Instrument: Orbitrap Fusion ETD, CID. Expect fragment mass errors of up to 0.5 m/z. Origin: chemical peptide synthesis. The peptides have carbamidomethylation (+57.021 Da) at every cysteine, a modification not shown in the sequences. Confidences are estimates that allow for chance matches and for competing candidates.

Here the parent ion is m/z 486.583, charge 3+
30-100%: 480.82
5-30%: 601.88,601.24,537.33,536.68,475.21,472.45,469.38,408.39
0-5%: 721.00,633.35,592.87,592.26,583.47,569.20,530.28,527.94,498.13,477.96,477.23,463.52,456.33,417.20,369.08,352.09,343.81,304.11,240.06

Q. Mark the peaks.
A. 304.11 -> y(2), 417.20 -> y(3), 343.81 -> y(5)++, 408.39 -> y(6)++, 472.45 -> y(7)++, 536.68 -> y(8)++, 601.24 -> y(9)++, 527.94 -> y(8)-H2O++, 240.06 -> b(2)-NH3, 369.08 -> b(3)-NH3, 633.35 -> b(10)-H2O++, 480.82 -> precursor-H2O+++

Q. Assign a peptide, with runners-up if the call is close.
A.
1. QQEEQERLLER | 0.99

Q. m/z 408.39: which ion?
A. You are looking at y(6)++ at m/z 408.39, which corresponds to the last 6 residues (ERLLER), charge 2+.